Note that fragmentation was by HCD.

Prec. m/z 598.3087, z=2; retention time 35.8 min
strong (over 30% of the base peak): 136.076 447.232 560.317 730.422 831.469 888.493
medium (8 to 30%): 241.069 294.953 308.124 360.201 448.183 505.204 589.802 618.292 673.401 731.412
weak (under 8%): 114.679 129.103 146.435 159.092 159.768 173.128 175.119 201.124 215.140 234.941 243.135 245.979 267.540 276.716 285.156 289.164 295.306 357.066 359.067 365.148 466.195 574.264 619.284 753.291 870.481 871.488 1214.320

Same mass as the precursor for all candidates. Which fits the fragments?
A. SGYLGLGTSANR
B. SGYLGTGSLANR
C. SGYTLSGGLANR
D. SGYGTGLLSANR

Answer: D
b and y ions with a match: 6 for A, 6 for B, 5 for C and 12 for D.

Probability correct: 99%
Matched peaks:
ion	m/z
imm Y	136.076
int. LS-28	173.128
y1	175.119
int. LS	201.124
y2	289.164
b3	308.124
y3	360.201
b4	365.148
y4	447.232
b5-18	448.183
b5	466.195
b6-18	505.204
y5	560.317
b7-18	618.292
y6	673.401
y7	730.422
y8	831.469
y9-18	870.481
y9	888.493